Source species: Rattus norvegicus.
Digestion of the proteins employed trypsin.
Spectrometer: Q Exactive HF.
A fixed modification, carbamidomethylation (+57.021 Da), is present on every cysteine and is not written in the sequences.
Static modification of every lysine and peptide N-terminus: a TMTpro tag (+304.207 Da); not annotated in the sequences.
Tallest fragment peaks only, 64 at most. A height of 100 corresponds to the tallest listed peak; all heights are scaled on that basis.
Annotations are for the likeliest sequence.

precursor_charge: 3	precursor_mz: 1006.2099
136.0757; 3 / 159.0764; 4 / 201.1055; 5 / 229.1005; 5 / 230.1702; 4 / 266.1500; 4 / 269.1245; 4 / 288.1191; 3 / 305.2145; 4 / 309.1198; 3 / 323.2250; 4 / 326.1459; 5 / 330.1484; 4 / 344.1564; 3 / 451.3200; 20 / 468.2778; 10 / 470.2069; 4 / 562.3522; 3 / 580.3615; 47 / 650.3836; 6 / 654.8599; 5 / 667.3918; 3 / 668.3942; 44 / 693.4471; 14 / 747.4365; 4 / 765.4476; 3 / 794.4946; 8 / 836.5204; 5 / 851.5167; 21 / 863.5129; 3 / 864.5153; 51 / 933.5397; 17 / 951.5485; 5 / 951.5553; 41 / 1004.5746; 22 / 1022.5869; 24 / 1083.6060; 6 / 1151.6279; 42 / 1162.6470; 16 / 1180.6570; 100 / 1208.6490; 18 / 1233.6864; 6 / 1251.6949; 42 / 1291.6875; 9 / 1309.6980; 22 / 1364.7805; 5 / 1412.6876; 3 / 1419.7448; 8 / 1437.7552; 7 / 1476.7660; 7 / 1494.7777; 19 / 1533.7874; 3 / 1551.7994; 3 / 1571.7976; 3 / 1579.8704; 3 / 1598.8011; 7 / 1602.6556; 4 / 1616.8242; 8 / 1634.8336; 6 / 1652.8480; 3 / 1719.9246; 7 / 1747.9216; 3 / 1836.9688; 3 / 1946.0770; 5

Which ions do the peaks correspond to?
1180.6570 y(8), 864.5153 b(5), 580.3615 y(2), 668.3942 b(3), 1151.6279 b(8), 1251.6949 y(9), 1022.5869 b(7), 1004.5746 b(7)-H2O, 1309.6980 b(10), 851.5167 y(5), 451.3200 y(1), 1494.7777 b(12), 1208.6490 b(9), 933.5397 b(6)-H2O, 1162.6470 y(8)-H2O, 693.4471 y(3), 468.2778 b(1), 1291.6875 b(10)-H2O, 1419.7448 b(11)-H2O, 794.4946 y(4), 1437.7552 b(11), 1476.7660 b(12)-H2O, 1634.8336 b(14)-H2O, 1083.6060 y(7), 650.3836 b(3)-H2O, 1233.6864 y(9)-H2O, 836.5204 a(5), 951.5485 b(6), 1364.7805 y(10), 201.1055 int PM-CO, 229.1005 int PM, 159.0764 int SA, 747.4365 b(4)-H2O, 305.2145 whole tag, 330.1484 int PMT, 1533.7874 b(13)-H2O, 1747.9216 b(15)-H2O, 344.1564 int GTQG, 288.1191 int SAE, 1579.8704 y(13), 765.4476 b(4), 1652.8480 b(14), 562.3522 y(2)-H2O, 1836.9688 b(16), 1551.7994 b(13), 136.0757 immonium Y

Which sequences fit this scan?
YLSPVSAEGTQGGTIAPMTGTIEK
Match confidence: 99%

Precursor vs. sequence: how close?
The calculated m/z equals 1006.2101; accordingly, the error equals -0.2 ppm.

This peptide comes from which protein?
Methylcrotonoyl-CoA carboxylase subunit alpha, mitochondrial (Mccc1, Q5I0C3), residues 632 to 655.

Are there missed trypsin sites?
Missed sites: 0.

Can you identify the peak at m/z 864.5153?
The peak at m/z 864.5153 comes from b(5), that is, the first 5 residues (YLSPV), charge 1+.